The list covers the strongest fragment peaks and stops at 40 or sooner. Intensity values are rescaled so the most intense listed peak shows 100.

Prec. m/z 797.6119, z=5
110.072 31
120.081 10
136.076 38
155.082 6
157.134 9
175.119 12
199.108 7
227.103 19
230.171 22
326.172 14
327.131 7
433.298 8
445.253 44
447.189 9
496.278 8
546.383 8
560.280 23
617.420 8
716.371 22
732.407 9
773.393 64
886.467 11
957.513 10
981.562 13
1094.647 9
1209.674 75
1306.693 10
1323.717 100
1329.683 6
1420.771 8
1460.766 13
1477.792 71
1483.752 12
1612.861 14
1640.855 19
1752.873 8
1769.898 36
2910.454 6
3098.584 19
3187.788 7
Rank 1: [TMT6plex]-K[TMT6plex]C[Carbamidomethyl]FSIDNPGYEPEVVAVHPGGDTVAIGGVDGNVR [99%]
Molecular formula: C169[13C]8H277N45[15N]2O55S
Precursor mass error: -0.5 ppm
Bond coverage: 17 of 33
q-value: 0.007
Organism: Homo sapiens
Peak identities: 1323.717 b7 | 1209.674 b6 | 1477.792 b9 | 773.393 y8 | 445.253 y4 | 136.076 Y immonium | 1769.898 b11 | 110.072 H immonium | 560.280 y5 | 716.371 y7 | 230.171 whole tag | 3098.584 b25 | 1640.855 b10 | 227.103 int. EP | 1612.861 a10 | 326.172 int. PEV | 1460.766 b9-NH3 | 981.562 b4 | 1483.752 y16 | 175.119 y1 | 1306.693 b7-NH3 | 120.081 F immonium | 957.513 y10 | 1094.647 b5 | 447.189 int. PGYE | 1420.771 b8 | 496.278 int. PEVVA | 1752.873 b11-NH3 | 327.131 int. DNP | 199.108 int. EP-CO | 1329.683 y14 | 155.082 int. PG | 2910.454 b23-H2O

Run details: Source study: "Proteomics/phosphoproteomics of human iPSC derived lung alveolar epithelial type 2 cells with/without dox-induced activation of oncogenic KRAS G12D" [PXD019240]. The sample was prepared from Homo sapiens. The sample: strain: iPSC line with NKX2-1 GFP and SFTPC tdTomato reporters; material: iPSC-derived alveolar epithelial type 2 cells; genotype: doxycycline-inducible KRAS G12D in AAVS1; extract: whole proteome; tmt mix: doxycycline vs vehicle. Cleaved with trypsin. Instrument: Q Exactive HF-X. Processing: isotope clusters collapsed and converted to charge 1; other peaks left as measured.